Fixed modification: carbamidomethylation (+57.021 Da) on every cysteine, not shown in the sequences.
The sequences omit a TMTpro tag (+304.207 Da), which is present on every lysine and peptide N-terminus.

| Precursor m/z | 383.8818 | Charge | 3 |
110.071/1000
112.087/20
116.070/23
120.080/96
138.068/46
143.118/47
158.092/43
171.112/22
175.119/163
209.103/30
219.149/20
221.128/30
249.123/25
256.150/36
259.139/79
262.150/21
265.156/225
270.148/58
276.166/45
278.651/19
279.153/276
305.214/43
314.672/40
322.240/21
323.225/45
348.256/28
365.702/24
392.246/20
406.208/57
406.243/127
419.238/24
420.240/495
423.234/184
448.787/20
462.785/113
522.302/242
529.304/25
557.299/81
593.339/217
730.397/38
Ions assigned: 175.119 = y1 +R | 276.166 = y2 +T | 423.234 = y3 +F | 522.302 = y4 +V | 593.339 = y5 +A | 730.397 = y6 +H | 365.702 = y6 2+ | 420.240 = b1 +D | 557.299 = b2 +H | 279.153 = b2 2+ | 314.672 = b3 2+ +A | 158.092 = y1-NH3 | 259.139 = y2-NH3 | 406.208 = y3-NH3 | 270.148 = b2-H2O 2+ | 392.246 = a1 | 529.304 = a2 | 143.118 = internal AV-CO | 171.112 = internal AV | 209.103 = internal HA | 221.128 = internal FT-CO | 249.123 = internal FT | 110.071 = immonium H | 112.087 = immonium R-NH3 | 120.080 = immonium F | 305.214 = whole tag
Best candidate: DHAVFTR
P(correct): 99%
Other possibilities: none in contention
PTMs: only the fixed ones | Chemical formula: C45[13C]7H81N13[15N]2O14 | Cleavages seen: 6 of 6 | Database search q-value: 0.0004 | Taxon: Homo sapiens | Neutral mass: 1148.624 Da | Order not shown by the fragments: none

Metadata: Taxonomy: Homo sapiens. Cleavage enzyme: trypsin. Instrument = Orbitrap Exploris 480; fragmentation = HCD.